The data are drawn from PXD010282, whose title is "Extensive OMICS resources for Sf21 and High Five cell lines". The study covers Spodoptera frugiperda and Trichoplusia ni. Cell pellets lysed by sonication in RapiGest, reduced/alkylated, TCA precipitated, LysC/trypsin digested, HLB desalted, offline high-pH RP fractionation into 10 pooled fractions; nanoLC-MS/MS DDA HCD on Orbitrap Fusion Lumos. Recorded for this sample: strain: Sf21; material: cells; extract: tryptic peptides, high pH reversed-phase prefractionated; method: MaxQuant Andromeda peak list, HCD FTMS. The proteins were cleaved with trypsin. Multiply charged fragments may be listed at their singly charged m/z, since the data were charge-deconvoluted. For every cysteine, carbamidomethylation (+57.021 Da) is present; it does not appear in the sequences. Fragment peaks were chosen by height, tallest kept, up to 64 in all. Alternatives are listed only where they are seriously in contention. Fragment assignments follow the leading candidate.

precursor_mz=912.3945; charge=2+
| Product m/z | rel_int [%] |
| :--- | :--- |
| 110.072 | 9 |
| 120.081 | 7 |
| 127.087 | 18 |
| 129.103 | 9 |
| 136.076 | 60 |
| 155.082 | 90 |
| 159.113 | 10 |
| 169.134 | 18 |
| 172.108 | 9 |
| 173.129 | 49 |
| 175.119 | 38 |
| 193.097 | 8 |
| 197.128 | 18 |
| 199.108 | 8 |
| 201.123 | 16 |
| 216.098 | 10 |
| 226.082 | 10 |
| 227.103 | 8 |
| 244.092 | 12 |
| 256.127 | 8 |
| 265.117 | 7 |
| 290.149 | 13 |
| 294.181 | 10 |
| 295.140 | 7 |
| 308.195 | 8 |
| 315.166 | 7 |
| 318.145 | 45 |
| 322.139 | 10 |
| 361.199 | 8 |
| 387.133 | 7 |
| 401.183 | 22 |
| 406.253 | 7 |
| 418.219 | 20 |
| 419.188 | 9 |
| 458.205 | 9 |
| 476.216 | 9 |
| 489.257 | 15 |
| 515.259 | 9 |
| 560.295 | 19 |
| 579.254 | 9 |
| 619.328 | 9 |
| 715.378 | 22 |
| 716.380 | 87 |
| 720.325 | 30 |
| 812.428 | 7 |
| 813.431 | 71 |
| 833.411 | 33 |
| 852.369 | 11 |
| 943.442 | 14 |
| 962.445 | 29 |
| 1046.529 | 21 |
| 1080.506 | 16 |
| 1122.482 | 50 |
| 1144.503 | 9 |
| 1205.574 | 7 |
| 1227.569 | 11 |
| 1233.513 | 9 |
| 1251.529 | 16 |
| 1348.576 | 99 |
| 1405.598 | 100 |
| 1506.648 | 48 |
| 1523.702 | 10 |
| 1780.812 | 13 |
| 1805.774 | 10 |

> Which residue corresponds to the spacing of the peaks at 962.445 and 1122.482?
Delta = 160.037; match: cysteine (C) with carbamidomethylation (residue mass 160.031).

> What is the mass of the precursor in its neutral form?
A neutral mass of 1822.774 Da follows from (m/z − 1.00728) × 2.

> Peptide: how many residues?
It has 16 residues.

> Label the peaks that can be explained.
127.09: a2 | 136.08: imm(Y) | 155.08: b2 | 175.12: y1 | 199.11: internal PE-28 | 227.10: internal PE | 256.13: internal TGP | 265.12: internal YT | 290.15: a3 | 318.15: b3 | 322.14: internal GYT | 361.20: y2 | 387.13: internal PEC | 401.18: b4-18 | 418.22: y3 | 458.21: b5-18 | 476.22: b5 | 489.26: y4 | 560.30: y5 | 720.33: y6 | 833.41: y7 | 962.45: y8 | 1122.48: y9 | 1233.51: y10-18 | 1251.53: y10 | 1348.58: y11 | 1405.60: y12 | 1506.65: y13

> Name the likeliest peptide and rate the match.
1. PGYTGPECELCAAGWR [99%]

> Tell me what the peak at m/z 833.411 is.
The annotation at m/z 833.411 is y7, which stands for the last 7 residues (LCAAGWR), charge 1+.